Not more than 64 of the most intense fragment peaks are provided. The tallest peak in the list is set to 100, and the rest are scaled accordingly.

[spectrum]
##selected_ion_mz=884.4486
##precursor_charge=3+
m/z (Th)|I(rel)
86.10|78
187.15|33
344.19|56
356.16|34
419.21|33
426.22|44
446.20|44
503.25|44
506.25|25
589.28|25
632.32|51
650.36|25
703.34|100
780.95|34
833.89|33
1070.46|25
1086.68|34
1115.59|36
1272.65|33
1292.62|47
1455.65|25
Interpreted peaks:
mz,ion
344.19,b3
503.25,y5
703.34,y7
1115.59,y11
1292.62,b12
Leading candidate: TLEFPFVNGSAEIMSLVLAESSPGR
Conf.: 60%
Competing matches: -

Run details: Organism(s): Homo sapiens. Sample details: material: induced pluripotent stem cells; strain: 32R1-P32. The enzyme used for digestion was trypsin. Analysis was carried out on TripleTOF 5600.